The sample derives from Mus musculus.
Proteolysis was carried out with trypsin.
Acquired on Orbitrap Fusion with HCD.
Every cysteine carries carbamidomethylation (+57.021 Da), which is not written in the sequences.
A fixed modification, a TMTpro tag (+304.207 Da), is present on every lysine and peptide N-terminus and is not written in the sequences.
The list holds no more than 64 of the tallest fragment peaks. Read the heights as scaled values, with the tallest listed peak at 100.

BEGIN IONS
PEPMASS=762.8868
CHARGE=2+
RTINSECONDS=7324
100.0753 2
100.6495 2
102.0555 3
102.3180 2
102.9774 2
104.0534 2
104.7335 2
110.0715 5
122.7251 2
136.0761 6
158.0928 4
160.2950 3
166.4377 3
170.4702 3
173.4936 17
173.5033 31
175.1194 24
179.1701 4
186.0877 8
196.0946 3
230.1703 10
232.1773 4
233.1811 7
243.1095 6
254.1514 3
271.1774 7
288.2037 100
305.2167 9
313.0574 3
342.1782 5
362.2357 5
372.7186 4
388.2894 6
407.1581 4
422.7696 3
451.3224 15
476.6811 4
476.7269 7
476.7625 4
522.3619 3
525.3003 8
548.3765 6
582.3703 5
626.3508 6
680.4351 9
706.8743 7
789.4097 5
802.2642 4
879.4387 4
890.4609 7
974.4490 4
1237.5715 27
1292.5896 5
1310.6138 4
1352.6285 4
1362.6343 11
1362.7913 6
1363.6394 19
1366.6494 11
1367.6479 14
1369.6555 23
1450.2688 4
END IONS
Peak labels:
m/z 175.1194: y1+ +R
m/z 288.2037: y2+ +I
m/z 362.2357: b1+ +G
m/z 525.3003: b2+ +Y
m/z 626.3508: b3+ +T
m/z 789.4097: b4+ +Y
m/z 890.4609: b5+ +T
m/z 1237.5715: b8+ +MTD
m/z 158.0928: y1-NH3+
m/z 271.1774: y2-NH3+
m/z 104.0534: Imm-M
m/z 136.0761: Imm-Y
m/z 305.2167: whole tag
ID: GYTYTMTDIR [very strong]
Modifications: only the fixed ones | Monoisotopic mass: 1523.7615 Da | Share of listed intensity explained: 40% | Protein match: Calpain-6 (Capn6, O35646)